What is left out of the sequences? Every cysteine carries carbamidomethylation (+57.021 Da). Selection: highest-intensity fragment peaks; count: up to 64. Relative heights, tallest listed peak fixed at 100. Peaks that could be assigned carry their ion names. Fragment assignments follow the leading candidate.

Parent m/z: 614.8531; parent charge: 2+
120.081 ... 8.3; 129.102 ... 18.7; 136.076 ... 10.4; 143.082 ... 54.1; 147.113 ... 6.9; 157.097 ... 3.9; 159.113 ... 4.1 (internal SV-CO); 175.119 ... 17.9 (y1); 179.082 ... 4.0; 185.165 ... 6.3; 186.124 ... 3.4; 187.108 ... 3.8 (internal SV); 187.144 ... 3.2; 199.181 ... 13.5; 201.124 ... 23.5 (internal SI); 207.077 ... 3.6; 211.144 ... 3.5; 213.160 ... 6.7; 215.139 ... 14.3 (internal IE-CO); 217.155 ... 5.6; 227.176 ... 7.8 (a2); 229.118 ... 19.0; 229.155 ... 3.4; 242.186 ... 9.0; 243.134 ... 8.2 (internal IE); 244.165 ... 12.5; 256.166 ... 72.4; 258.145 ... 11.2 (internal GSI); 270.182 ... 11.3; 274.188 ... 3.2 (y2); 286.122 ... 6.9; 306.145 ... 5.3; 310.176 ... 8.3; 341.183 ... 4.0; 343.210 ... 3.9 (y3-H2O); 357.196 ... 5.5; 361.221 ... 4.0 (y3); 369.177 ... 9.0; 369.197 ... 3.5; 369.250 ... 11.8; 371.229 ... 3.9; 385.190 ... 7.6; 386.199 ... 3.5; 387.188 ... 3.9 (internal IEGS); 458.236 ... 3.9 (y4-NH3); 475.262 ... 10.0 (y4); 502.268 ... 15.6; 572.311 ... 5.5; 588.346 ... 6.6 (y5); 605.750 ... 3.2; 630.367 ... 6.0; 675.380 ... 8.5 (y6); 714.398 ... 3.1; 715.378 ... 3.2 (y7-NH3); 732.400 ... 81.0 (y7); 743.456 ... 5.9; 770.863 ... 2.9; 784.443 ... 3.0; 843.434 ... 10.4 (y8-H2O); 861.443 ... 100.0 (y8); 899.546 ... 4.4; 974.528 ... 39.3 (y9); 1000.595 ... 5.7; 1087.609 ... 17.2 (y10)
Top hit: [Acetyl]-VLIEGSINSVR
Match probability: 0.90
Other possibilities: nothing close
Modified residues: acetylation on the N-terminus
Elemental formula: C53H93N15O18
Calculated mass: 1227.6823 Da
Bonds covered: 10 of 10
Protein: Actin-related protein 2/3 complex subunit 4 (ARPC4, P59998)
Neutral mass: 1227.692 Da

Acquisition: The sample was obtained from Homo sapiens. Conditions of this sample: clinical group: histologically normal; time: adult; material: monocytes; extract: basic reversed-phase peptide fractionation; method: basic reversed-phase fractionation, LTQ Orbitrap Elite; fraction: 14. The protease used was trypsin. Fragmentation type: HCD.